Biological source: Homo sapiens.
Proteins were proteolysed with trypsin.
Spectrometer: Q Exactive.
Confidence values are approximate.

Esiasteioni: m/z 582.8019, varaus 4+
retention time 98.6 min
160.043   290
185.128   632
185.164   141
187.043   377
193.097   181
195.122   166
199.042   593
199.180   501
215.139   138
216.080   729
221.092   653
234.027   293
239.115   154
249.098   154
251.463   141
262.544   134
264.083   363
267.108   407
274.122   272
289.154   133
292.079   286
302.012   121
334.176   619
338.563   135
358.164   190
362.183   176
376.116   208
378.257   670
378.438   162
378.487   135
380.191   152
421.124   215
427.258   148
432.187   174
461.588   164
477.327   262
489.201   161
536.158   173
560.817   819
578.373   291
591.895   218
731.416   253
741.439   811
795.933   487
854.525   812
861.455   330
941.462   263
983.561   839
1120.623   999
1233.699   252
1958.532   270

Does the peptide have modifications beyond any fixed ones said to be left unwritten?
Affirmative: carbamidomethylation on C5, a heavy SILAC label on K18 and a heavy SILAC label on R19.

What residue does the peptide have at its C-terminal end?
That is arginine (R).

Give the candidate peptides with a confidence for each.
YGIIC(+57.02)MEDLIHEIYTVGK(+8.01)R(+10.01)
Estimated probability: 0.99

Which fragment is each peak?
y9 1120.623, y8 983.561, y9 2+ 560.817, y7 854.525, y6 741.439, y3 378.257, b2 221.092, y1 185.128, b3 334.176, y13 2+ 795.933, int(HE) 267.108, int(C(+57.02)M-CO) 264.083, y14 2+ 861.455, y5 578.373, int(C(+57.02)M) 292.079, int(IC(+57.02)) 274.122, y15 2+ 941.462, y4 477.327, y12 2+ 731.416, y10 1233.699, int(C(+57.02)ME) 421.124, int(MED) 376.116, int(EDL) 358.164, a2 193.097, int(IHE-H2O) 362.183, int(MEDL) 489.201, int(HE-H2O) 249.098, int(HE-CO) 239.115, int(IHE) 380.191

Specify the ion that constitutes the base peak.
Identity of m/z 1120.623: y9 - the last 9 residues (HEIYTVGKR), charge 1+.

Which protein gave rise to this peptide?
Large ribosomal subunit protein uL30 (RPL7, P18124), residues 182 to 200.

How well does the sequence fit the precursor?
Expected m/z 582.8016; deviation +0.5 ppm.